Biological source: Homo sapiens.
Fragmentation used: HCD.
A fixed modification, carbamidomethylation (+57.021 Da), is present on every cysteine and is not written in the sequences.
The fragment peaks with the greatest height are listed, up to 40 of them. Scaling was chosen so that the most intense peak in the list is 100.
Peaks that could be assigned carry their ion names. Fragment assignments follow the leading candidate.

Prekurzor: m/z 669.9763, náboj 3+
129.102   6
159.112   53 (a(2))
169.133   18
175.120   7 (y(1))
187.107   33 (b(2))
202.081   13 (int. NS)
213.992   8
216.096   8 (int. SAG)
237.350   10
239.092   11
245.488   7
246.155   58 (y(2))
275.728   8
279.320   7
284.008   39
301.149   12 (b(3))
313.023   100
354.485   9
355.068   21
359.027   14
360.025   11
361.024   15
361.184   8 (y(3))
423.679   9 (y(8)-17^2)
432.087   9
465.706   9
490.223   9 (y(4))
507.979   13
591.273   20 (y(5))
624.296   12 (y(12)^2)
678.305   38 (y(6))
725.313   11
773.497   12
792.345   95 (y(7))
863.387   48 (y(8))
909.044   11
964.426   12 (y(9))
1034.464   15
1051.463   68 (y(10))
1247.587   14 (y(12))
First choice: SVNSAGSSAPVSTANSTEDAR
Posterior probability: 99%
Calculated mass: 2006.9141 Da; Precursor error: -3.5 ppm; Bond coverage: 13 of 20; Organism: Homo sapiens; Order not shown by the fragments: S1-V2, S4-A9, P10-V11